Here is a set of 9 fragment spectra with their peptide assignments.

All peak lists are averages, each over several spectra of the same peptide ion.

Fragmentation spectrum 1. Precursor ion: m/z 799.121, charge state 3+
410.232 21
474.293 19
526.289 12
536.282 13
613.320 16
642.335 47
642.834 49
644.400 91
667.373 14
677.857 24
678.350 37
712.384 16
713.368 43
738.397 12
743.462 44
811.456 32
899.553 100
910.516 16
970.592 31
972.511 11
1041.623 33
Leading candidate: GGAVVGTAVVVC(+57.02)AAAAAAVGVAVVLSR
Estimated confidence: very likely
Assignments:
| m/z | ion |
|---|---|
| 474.293 | y4 |
| 613.320 | b8 |
| 644.400 | y6 |
| 712.384 | b9 |
| 743.462 | y7 |
| 811.456 | b10 |
| 899.553 | y9 |
| 910.516 | b11 |
| 970.592 | y10 |
| 1041.623 | y11 |

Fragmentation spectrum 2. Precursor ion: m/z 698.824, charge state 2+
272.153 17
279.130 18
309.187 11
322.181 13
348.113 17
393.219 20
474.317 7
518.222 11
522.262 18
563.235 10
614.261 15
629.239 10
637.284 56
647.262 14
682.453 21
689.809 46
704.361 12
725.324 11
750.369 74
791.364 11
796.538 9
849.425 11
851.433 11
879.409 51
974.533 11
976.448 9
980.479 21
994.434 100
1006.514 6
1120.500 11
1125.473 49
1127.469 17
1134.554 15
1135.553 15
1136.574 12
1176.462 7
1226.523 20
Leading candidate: GLTMDEIDEAFR
Estimated confidence: near certain
Assignments:
| m/z | ion |
|---|---|
| 272.153 | b3 |
| 322.181 | y2 |
| 348.113 | internal TMD |
| 393.219 | y3 |
| 518.222 | b5 |
| 522.262 | y4 |
| 563.235 | y9++ |
| 637.284 | y5 |
| 647.262 | b6 |
| 689.809 | p-H2O++ |
| 750.369 | y6 |
| 879.409 | y7 |
| 994.434 | y8 |
| 1125.473 | y9 |
| 1226.523 | y10 |

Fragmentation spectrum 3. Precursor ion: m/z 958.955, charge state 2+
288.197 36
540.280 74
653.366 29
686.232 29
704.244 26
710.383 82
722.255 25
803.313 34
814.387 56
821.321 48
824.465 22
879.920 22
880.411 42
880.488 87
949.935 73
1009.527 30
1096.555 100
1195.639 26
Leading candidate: GTMSTDEVSEGLGLHDLR
Estimated confidence: near certain
Assignments:
| m/z | ion |
|---|---|
| 288.197 | y2 |
| 540.280 | y4 |
| 653.366 | y5 |
| 704.244 | b7-H2O |
| 710.383 | y6 |
| 722.255 | b7 |
| 803.313 | b8-H2O |
| 814.387 | y15++ |
| 821.321 | b8 |
| 880.488 | y8 |
| 949.935 | p-H2O++ |
| 1009.527 | y9 |
| 1096.555 | y10 |

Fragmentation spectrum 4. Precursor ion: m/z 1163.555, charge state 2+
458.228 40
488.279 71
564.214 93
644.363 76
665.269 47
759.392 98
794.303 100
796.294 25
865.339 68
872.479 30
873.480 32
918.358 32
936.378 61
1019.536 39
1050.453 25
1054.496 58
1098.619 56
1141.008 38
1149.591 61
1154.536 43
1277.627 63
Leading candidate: FAC(+57.02)GGATEAALEEFLDGVDVVR
Estimated confidence: near certain
Assignments:
| m/z | ion |
|---|---|
| 488.279 | y4 |
| 564.214 | b6 |
| 644.363 | y6 |
| 665.269 | b7 |
| 759.392 | y7 |
| 794.303 | b8 |
| 865.339 | b9 |
| 872.479 | y8 |
| 873.480 | y8 13C |
| 918.358 | b10-H2O |
| 936.378 | b10 |
| 1019.536 | y9 |
| 1054.496 | y20++ |
| 1154.536 | p-H2O++ |
| 1277.627 | y11 |

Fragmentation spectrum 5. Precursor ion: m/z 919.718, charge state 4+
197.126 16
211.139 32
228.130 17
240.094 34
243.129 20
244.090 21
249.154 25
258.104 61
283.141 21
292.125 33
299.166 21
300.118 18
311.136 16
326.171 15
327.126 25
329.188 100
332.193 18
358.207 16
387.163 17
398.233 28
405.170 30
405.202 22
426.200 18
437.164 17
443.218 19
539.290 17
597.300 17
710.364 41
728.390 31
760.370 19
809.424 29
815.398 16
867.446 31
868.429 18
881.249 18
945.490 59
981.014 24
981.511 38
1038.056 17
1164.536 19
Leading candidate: EQFPILSYADFYQLAGVVAVEVTGGPDVPFHPGR
Estimated confidence: very likely
Assignments:
| m/z | ion |
|---|---|
| 197.126 | internal VP |
| 211.139 | internal PI |
| 228.130 | internal AGV |
| 240.094 | b2-H2O |
| 258.104 | b2 |
| 283.141 | internal FY-CO |
| 292.125 | internal YQ |
| 311.136 | internal FY |
| 327.126 | internal GGPD |
| 329.188 | y3 |
| 358.207 | internal FPI |
| 387.163 | b3-H2O |
| 405.170 | b3 |
| 405.202 | internal YQL |
| 437.164 | internal SYAD |
| 597.300 | b5-H2O |
| 710.364 | y6 |
| 728.390 | b6 |
| 809.424 | y7 |
| 815.398 | b7 |
| 867.446 | y17++ |
| 945.490 | y19++ |
| 981.014 | y20++ |
| 981.511 | y20++ 13C |
| 1164.536 | b10 |

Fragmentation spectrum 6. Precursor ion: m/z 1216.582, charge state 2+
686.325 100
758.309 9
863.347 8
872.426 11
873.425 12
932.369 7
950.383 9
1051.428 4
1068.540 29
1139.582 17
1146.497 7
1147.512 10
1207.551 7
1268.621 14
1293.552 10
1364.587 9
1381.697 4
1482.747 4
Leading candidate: ETVETSESSTLEAPVSVPDETPK
Estimated confidence: very likely
Assignments:
| m/z | ion |
|---|---|
| 686.325 | y6 |
| 758.309 | b7-H2O |
| 863.347 | b8 |
| 872.426 | y8 |
| 873.425 | y8 13C |
| 932.369 | b9-H2O |
| 950.383 | b9 |
| 1051.428 | b10 |
| 1068.540 | y10 |
| 1139.582 | y11 |
| 1146.497 | b11-H2O |
| 1147.512 | b11-H2O 13C |
| 1207.551 | p-H2O++ |
| 1268.621 | y12 |
| 1293.552 | b12 |
| 1364.587 | b13 |
| 1381.697 | y13 |
| 1482.747 | y14 |

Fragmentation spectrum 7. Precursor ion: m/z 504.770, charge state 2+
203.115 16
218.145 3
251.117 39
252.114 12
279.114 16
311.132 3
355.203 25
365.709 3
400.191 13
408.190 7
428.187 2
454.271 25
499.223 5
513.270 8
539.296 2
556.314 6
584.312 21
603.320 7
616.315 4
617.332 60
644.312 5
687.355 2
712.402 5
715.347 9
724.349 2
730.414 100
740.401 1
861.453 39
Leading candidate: FMIYVHAK
Estimated confidence: near certain
Assignments:
| m/z | ion |
|---|---|
| 218.145 | y2 |
| 251.117 | a2 |
| 279.114 | b2 |
| 355.203 | y3 |
| 365.709 | y6++ |
| 400.191 | internal YVH |
| 408.190 | internal MIY |
| 454.271 | y4 |
| 513.270 | internal IYVH |
| 617.332 | y5 |
| 730.414 | y6 |
| 861.453 | y7 |

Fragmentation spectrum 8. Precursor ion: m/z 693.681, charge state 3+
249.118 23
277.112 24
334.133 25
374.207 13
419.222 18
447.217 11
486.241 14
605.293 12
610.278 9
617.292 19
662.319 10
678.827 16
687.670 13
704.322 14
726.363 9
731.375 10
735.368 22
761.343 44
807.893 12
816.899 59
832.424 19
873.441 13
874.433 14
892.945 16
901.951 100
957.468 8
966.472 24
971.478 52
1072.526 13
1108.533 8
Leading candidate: FEGLYLFHTPLGSGAN(+0.98)QAR
Estimated confidence: very likely
Assignments:
| m/z | ion |
|---|---|
| 249.118 | a2 |
| 277.112 | b2 |
| 334.133 | b3 |
| 374.207 | y3 |
| 419.222 | a4 |
| 447.217 | b4 |
| 486.241 | y10++ |
| 605.293 | y12++ |
| 610.278 | b5 |
| 617.292 | y6 |
| 678.827 | y13++ |
| 687.670 | p-H2O+++ |
| 704.322 | y7 |
| 726.363 | y14-H2O++ |
| 735.368 | y14++ |
| 761.343 | y8 |
| 807.893 | y15-H2O++ |
| 816.899 | y15++ |
| 873.441 | y16++ |
| 874.433 | y9 |
| 892.945 | y17-H2O++ |
| 901.951 | y17++ |
| 957.468 | y18-H2O++ |
| 966.472 | y18++ |
| 971.478 | y10 |
| 1072.526 | y11 |
| 1108.533 | b9 |

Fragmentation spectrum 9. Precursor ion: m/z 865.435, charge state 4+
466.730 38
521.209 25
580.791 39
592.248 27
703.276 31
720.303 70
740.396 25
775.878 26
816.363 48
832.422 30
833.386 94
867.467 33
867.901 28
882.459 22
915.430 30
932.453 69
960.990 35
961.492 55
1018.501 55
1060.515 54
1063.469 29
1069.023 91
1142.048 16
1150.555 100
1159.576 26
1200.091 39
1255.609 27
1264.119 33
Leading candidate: FMNQAGALVQVYTDGTVLVTHGGVEMGQGLHTK
Estimated confidence: very likely
Assignments:
| m/z | ion |
|---|---|
| 521.209 | b4 |
| 592.248 | b5 |
| 703.276 | b7-NH3 |
| 720.303 | b7 |
| 740.396 | y7 |
| 775.878 | y15++ |
| 816.363 | b8-NH3 |
| 832.422 | y16++ |
| 833.386 | b8 |
| 915.430 | b9-NH3 |
| 932.453 | b9 |
| 960.990 | y19++ |
| 961.492 | y19++ 13C |
| 1018.501 | y20++ |
| 1060.515 | b10 |
| 1069.023 | y21++ |
| 1142.048 | y22-NH3++ |
| 1150.555 | y22++ |
| 1159.576 | b11 |
| 1200.091 | y23++ |
| 1255.609 | y24-NH3++ |
| 1264.119 | y24++ |

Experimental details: In terms of species, the sample is from Zea mays. The technique used to fragment the peptides was CID.